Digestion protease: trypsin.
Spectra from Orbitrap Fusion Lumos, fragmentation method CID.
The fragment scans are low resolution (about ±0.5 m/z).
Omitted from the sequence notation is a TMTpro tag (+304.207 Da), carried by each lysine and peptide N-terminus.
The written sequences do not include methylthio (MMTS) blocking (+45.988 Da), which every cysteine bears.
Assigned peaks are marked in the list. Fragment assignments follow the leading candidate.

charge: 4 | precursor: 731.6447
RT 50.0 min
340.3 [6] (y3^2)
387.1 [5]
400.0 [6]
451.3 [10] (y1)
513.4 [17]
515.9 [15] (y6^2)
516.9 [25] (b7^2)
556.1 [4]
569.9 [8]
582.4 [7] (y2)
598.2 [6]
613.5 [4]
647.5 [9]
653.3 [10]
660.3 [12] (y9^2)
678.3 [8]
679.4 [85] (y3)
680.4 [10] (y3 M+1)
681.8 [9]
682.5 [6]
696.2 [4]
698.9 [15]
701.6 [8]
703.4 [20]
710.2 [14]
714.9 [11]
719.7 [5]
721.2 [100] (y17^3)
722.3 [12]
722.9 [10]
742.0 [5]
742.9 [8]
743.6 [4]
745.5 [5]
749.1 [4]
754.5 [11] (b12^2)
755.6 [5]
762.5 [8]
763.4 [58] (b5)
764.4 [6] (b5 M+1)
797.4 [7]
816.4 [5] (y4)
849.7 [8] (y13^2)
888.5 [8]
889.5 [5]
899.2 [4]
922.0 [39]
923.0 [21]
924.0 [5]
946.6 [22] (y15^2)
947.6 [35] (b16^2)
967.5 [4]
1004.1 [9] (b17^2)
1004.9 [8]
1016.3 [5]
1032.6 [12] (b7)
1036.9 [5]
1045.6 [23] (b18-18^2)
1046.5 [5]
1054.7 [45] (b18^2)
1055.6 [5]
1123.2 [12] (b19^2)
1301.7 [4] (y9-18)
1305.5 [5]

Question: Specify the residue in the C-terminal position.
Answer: Lysine (K).

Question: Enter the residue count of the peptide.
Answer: 22 residues in total.

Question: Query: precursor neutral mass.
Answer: Multiplying (m/z − 1.00728) by 4 gives a neutral mass of 2922.550 Da.

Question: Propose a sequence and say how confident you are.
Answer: ATGNDLRPPPPSPSSDLTHPMK
P(correct): 0.99

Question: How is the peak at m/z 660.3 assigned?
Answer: The identity of the m/z 660.3 peak is y9^2: the last 9 residues (SSDLTHPMK), charge 2+.